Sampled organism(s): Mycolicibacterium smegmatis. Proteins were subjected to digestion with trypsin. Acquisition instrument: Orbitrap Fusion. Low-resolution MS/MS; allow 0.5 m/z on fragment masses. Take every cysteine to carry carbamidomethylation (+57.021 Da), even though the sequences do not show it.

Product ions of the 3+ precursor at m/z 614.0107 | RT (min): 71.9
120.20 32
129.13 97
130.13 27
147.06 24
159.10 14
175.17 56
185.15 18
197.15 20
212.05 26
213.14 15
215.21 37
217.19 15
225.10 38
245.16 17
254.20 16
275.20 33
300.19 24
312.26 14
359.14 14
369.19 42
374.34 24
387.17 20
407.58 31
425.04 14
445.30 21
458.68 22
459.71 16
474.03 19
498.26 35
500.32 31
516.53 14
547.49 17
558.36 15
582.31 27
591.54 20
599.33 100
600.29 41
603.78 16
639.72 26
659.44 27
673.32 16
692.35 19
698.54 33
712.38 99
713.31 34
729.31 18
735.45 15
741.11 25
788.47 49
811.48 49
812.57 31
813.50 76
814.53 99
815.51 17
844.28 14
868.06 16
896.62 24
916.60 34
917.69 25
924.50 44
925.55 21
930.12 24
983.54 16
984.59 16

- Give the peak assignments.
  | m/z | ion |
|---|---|
| 147.06 | y1 |
| 275.20 | y3 |
| 374.34 | y4 |
| 445.30 | y5 |
| 558.36 | y6 |
| 659.44 | y7 |
| 788.47 | y8 |
| 916.60 | y9 |
| 458.68 | y9²⁺ |
| 387.17 | b3 |
| 500.32 | b4 |
| 712.38 | b6 |
| 811.48 | b7 |
| 924.50 | b8 |
| 591.54 | b10²⁺ |
| 698.54 | b12²⁺ |
| 254.20 | b2-H2O |
| 369.19 | b3-H2O |
| 582.31 | b10-H2O²⁺ |
| 359.14 | a3 |
| 129.13 | a1 or y1-H2O |
| 713.31 | b6 isotope |
| 812.57 | b7 isotope |
| 917.69 | y9 isotope |
| 925.55 | b8 isotope |

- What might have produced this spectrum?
  RDDLPDVLKETIAVGAK (99%)

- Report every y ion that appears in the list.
  y1, y3, y4, y5, y6, y7, y8 and y9.